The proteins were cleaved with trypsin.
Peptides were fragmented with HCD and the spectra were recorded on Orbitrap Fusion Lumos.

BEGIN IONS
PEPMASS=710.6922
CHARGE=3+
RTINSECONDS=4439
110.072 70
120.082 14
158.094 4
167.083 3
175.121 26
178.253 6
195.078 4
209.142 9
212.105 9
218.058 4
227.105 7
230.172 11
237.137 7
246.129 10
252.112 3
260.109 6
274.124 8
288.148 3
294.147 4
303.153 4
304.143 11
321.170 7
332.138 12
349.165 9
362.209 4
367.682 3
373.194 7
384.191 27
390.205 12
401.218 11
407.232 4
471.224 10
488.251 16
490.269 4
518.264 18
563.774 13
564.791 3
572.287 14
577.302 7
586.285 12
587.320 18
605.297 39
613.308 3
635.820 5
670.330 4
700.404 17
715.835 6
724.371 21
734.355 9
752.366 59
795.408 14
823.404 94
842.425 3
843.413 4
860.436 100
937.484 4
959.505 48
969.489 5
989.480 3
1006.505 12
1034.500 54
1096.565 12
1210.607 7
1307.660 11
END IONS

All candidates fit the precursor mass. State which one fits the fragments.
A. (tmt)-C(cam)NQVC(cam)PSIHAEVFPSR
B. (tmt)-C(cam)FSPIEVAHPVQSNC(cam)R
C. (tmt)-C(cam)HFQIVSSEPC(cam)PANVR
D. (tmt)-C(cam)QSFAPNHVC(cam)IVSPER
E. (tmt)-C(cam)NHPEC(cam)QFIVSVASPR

The answer is D. Counting the matched b and y ions gives 2 for A, 3 for B, 2 for C, 19 for D and 2 for E.

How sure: 0.99
Fragment assignments:
110.07,Imm-H
120.08,Imm-F
158.09,y1-NH3
175.12,y1
209.14,internal HV-CO
212.11,internal PN
227.11,internal PE
230.17,intact tag
237.14,internal HV
246.13,internal C(cam)I-CO
252.11,internal NH
260.11,internal VC(cam)
274.12,internal C(cam)I
349.17,internal PNH
362.21,a1
373.19,internal VC(cam)I
384.19,y3-NH3
390.21,b1
401.22,y3
471.22,y4-NH3
488.25,y4
490.27,a2
518.26,b2
577.30,a3
586.29,b8++
587.32,y5
605.30,b3
635.82,b9++
700.40,y6
715.84,b10++
724.37,a4
734.36,b4-H2O
752.37,b4
795.41,a5
823.40,b5
842.43,y7-H2O
843.41,y7-NH3
860.44,y7
959.51,y8
1006.51,a7
1034.50,b7
1096.57,y9
1210.61,y10
1307.66,y11